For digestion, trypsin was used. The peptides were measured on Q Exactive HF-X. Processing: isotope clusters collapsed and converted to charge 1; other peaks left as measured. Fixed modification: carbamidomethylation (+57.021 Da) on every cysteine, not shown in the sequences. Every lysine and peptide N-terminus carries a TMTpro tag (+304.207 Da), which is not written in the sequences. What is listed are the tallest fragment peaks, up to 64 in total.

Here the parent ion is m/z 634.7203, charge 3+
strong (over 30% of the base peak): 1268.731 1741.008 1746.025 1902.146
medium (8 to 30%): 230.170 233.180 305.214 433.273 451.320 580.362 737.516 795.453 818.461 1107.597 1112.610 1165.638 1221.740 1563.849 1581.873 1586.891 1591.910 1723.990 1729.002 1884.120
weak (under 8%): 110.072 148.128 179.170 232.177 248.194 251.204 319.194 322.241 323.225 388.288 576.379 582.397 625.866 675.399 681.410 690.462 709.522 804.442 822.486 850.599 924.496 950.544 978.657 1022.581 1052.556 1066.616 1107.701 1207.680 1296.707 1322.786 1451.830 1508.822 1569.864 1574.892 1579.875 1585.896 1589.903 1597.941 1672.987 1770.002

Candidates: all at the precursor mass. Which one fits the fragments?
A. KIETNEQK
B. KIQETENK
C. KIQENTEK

C, peptide KIQENTEK. Count the b and y ions that match: 6 for A, 10 for B and 14 for C.

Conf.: 0.99
Matched peaks: intact tag (305.214); y(1) (451.320); y(2) (580.362); y(3) (681.410); a(1) (709.522); b(1) (737.516); y(4) (795.453); b(2) (850.599); y(5) (924.496); b(3) (978.657); y(6) (1052.556); b(4) (1107.701); y(7) (1165.638); b(5) (1221.740); b(6) (1322.786); b(7) (1451.830); p (1902.146)